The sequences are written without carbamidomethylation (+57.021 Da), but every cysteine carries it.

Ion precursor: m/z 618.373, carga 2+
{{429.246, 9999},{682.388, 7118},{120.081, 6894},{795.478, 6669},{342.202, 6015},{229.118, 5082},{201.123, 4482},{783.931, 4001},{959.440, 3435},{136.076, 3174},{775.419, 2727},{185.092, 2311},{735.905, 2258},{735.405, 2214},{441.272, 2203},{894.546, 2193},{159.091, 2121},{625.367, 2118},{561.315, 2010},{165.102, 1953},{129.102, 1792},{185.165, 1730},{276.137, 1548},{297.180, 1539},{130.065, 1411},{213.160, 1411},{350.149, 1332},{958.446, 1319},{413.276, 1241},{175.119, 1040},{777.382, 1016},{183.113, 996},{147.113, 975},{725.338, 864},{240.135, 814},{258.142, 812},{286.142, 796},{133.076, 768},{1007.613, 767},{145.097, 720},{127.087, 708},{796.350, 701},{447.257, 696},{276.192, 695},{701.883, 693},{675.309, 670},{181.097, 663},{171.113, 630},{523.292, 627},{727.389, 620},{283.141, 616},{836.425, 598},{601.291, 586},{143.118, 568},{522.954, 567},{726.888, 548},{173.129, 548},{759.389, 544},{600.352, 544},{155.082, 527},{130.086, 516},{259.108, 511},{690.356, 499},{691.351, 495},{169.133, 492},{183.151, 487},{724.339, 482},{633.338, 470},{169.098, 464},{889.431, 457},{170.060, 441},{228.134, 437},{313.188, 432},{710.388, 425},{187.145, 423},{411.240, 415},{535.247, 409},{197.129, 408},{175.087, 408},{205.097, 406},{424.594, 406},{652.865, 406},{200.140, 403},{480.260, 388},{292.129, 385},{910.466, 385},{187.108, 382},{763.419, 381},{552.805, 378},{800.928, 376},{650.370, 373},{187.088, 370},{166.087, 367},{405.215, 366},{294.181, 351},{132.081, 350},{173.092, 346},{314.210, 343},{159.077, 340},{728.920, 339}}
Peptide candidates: {"N(deam)ILVIGPVPGQK": 0.98}
PTMs: deamidation on N1
Theoretical neutral mass: 1234.7285 Da
Explained intensity: 41%
Backbone bonds with an ion: 7 of 11
Ions assigned: y1 at 147.113, y4 at 429.246, y6 at 625.367, y6++ at 313.188, y7 at 682.388, y8 at 795.478, y9 at 894.546, b2 at 229.118, b3 at 342.202, b4 at 441.272, y1-H2O at 129.102, y1-NH3 at 130.086, y2-NH3 at 258.142, a2 at 201.123, a3 at 314.210, a4 at 413.276, internal-PGQ at 283.141, internal-PVP at 294.181

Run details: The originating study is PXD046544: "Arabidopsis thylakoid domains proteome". Source organism: Arabidopsis thaliana. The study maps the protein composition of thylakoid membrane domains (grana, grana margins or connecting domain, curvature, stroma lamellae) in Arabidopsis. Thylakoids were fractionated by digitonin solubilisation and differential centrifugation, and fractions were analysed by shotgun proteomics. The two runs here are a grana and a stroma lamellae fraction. Sample details: strain: Col-0; genotype: wild type; material: thylakoid stroma lamellae fraction. enzyme=trypsin. MS/MS on Q Exactive, fragmentation by HCD.